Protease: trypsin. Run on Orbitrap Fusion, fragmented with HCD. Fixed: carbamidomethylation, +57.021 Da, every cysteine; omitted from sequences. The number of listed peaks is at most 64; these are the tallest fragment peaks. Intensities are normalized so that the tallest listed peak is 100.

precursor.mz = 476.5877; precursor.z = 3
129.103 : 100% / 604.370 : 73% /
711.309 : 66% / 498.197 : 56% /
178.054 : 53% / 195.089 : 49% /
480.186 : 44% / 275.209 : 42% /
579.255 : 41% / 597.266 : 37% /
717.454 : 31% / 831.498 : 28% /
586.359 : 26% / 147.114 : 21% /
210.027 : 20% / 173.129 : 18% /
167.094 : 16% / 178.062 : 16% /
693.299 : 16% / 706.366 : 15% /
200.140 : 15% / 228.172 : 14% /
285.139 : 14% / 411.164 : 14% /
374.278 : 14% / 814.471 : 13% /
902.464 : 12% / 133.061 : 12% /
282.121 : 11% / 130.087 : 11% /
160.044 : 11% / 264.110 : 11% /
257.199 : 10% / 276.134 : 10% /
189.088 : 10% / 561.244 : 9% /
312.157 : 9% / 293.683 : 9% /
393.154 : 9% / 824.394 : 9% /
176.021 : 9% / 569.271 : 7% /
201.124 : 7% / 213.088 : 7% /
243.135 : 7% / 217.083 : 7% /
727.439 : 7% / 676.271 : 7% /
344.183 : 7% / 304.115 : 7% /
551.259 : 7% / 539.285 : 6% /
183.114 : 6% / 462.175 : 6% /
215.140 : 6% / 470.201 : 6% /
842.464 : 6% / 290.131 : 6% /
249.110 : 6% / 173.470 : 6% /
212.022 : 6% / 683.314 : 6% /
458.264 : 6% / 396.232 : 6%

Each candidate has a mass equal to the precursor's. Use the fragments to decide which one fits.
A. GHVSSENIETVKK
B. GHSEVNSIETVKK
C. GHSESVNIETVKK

Answer: C

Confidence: very strong, 99%
Assignments:
129.103 → y1-H2O
130.087 → y1-NH3
147.114 → y1
167.094 → a2
173.129 → internal-TV-CO
183.114 → internal-TV-H2O
189.088 → internal-SE-CO
195.089 → b2
201.124 → internal-TV
215.140 → internal-IE-CO
217.083 → internal-SE
228.172 → internal-VK
243.135 → internal-IE
257.199 → y2-H2O
264.110 → b3-H2O
275.209 → y2
282.121 → b3
290.131 → b6-H2O 2+
293.683 → y5-H2O 2+
304.115 → internal-SES
344.183 → internal-IET
374.278 → y3
393.154 → b4-H2O
411.164 → b4
458.264 → internal-ETVK
470.201 → a5
480.186 → b5-H2O
498.197 → b5
569.271 → a6
579.255 → b6-H2O
586.359 → y5-H2O
597.266 → b6
604.370 → y5
683.314 → a7
693.299 → b7-H2O
711.309 → b7
717.454 → y6
814.471 → y7-NH3
824.394 → b8
831.498 → y7